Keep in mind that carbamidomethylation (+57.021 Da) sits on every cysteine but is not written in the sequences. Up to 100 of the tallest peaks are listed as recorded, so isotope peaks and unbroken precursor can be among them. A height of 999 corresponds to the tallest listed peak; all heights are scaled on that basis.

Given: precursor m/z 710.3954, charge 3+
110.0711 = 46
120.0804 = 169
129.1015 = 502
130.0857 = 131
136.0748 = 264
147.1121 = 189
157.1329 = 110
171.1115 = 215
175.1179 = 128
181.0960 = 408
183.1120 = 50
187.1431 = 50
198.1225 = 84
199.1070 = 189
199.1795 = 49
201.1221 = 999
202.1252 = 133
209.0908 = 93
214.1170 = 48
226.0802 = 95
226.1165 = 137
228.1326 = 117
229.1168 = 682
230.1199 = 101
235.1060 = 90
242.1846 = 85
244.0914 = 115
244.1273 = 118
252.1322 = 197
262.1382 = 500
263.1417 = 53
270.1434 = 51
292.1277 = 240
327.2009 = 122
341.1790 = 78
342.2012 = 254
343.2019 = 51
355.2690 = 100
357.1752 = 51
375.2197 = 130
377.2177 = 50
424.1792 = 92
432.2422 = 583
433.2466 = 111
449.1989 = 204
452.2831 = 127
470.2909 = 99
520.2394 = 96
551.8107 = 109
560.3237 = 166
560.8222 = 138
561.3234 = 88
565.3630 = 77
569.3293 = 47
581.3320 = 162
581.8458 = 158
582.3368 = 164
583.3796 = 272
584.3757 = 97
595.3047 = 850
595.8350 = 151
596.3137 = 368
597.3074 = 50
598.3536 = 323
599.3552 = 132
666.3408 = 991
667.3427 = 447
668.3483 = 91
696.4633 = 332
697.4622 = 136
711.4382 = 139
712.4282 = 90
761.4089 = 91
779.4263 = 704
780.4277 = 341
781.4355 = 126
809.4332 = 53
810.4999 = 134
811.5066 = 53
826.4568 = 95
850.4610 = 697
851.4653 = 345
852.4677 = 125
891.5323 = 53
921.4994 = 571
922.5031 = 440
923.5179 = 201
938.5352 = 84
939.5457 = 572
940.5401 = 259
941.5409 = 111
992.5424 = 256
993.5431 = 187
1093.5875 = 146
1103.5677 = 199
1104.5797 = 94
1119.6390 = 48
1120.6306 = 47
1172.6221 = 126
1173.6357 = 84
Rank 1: NVLRVINEPTAAALAYGLDK picked at isotope +1
Confidence in the match: fairly confident
Modified residues: none
Elemental formula: C95H158N26O29
Explained intensity: 55%
Source protein: Stress-70 protein, mitochondrial (HSPA9, P38646)
Organism: Homo sapiens
Order not fixed by the main ion series: N1-V2, R4-E8
Peak identities: 666.34 = y6, 595.30 = y5, 779.43 = y7, 850.46 = y8, 432.24 = y4, 939.55 = b8 13C, 921.50 = y9, 129.10 = y1-H2O, 262.14 = y2, 667.34 = y6 13C, 922.50 = y9 13C, 596.31 = y5 13C, 851.47 = y8 13C, 780.43 = y7 13C, 136.07 = immonium Y, 992.54 = y10, 292.13 = internal AYG, 449.20 = internal YGLD, 252.13 = internal PTA-H2O, 147.11 = y1, 993.54 = y10 13C, 1093.59 = y11, 130.09 = y1-NH3, 375.22 = y3, 781.44 = y7 13C2, 1172.62 = y12-H2O, 852.47 = y8 13C2, 327.20 = b3, 244.13 = y2-H2O, 433.25 = y4 13C, 761.41 = y7-H2O, 668.35 = y6 13C2, 1173.64 = y12-H2O 13C, 938.54 = b8, 341.18 = internal PTAA, 263.14 = y2 13C, 357.18 = internal INE, 270.14 = internal PTA, 214.12 = b2

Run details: Sample species: Homo sapiens. Fragmentation method: HCD.